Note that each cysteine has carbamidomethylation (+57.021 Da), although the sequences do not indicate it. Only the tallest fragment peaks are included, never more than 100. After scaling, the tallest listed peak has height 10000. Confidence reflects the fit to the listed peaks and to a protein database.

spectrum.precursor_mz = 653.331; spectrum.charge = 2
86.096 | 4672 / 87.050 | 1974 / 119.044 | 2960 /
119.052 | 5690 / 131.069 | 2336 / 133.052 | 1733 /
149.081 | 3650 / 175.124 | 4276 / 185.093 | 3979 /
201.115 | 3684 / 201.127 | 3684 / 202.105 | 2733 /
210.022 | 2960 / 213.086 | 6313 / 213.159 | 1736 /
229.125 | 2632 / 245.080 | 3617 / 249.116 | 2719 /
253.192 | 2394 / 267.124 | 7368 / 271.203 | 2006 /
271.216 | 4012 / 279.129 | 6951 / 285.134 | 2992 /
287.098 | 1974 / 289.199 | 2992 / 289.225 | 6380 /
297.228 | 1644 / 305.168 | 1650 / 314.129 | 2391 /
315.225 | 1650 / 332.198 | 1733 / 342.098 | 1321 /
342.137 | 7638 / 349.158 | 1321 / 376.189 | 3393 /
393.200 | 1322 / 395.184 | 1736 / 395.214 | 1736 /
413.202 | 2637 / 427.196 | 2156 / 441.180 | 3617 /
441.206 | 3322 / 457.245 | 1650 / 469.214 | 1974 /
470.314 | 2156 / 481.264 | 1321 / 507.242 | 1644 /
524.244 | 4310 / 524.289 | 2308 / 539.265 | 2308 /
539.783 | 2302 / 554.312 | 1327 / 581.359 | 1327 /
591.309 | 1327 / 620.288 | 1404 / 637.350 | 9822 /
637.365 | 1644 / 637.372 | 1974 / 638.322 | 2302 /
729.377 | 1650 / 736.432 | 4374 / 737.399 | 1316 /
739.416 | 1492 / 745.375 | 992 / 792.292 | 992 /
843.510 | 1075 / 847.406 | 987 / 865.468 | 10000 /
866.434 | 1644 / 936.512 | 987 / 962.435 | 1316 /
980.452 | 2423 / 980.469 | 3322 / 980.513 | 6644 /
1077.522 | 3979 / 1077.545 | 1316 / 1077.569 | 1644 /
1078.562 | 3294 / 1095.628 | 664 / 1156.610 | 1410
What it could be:
1) DLPDEVIMFAR - very strong, 99%
Modifications: none
Monoisotopic mass: 1304.6435 Da
Share of listed intensity explained: 29%
Bond coverage: 7 of 10
Measured neutral mass: 1304.647 Da
Order taken from the database: D1-L2, M8-A10
What each peak is:
y7 865.468
y5 637.350
int PDE 342.137
imm(L/I) 86.096
y6 736.432
y1 175.124
a2 201.127
y3-17 376.189
b4 441.206
y8 980.469
a4 413.202
b2 229.125
y4 524.289
y9(2+) 539.265
y4-17 507.242
y9 1077.545

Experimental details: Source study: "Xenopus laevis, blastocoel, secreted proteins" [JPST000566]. The sample was prepared from Xenopus laevis. Proteome analysis of blastocoel fluid from Xenopus laevis embryos to identify secreted proteins, using sensitive nanoLC-MS/MS with miniaturized spray columns. Proteolysis: trypsin.